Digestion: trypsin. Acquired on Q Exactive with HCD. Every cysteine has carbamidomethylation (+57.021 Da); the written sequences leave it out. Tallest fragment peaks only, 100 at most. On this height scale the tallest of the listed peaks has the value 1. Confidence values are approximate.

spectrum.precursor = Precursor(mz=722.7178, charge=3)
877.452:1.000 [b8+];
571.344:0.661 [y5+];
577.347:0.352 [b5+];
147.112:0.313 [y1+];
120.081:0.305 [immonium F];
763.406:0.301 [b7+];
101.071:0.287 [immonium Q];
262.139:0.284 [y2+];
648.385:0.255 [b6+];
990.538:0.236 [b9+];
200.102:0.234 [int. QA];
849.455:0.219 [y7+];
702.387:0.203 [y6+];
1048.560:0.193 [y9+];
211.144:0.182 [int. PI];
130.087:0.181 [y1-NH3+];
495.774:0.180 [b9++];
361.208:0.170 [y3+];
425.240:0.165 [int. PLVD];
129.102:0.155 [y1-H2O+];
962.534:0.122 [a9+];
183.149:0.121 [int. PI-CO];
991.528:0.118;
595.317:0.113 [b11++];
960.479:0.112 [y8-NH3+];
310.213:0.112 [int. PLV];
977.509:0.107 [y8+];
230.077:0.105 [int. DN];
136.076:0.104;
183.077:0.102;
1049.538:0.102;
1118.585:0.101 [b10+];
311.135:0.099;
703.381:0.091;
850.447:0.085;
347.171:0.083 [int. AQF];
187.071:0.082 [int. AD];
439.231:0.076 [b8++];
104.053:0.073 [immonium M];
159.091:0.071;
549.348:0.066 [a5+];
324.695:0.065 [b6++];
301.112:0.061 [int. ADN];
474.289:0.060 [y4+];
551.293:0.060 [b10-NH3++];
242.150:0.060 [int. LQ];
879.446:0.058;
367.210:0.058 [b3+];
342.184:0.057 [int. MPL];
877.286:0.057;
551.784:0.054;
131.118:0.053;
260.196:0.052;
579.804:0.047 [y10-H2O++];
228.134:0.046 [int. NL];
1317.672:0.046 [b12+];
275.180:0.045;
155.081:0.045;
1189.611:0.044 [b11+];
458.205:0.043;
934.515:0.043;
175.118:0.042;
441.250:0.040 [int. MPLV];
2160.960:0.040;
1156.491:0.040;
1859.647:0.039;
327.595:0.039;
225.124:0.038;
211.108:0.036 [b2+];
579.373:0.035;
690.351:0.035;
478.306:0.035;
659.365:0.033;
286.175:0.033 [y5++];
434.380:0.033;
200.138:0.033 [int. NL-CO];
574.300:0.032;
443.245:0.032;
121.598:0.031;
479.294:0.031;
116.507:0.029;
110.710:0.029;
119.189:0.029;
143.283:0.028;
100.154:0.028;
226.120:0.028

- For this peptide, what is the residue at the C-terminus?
  Lysine, written K.

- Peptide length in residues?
  19 amino acid residues.

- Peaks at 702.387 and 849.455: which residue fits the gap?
  Subtraction gives 147.068, which matches the residue mass of phenylalanine (F) (147.068).

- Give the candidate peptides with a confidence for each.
  1) [Gln->pyro-Glu]-QVRPIADNLQAQFMPLVDK, 99%

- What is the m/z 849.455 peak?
  The ion y7+ gives the peak at m/z 849.455; it corresponds to the last 7 residues (FMPLVDK), charge 1+.

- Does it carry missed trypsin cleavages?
  Count: 0.

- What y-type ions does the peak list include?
  y1, y2, y3, y4, y5, y6, y7, y8 and y9.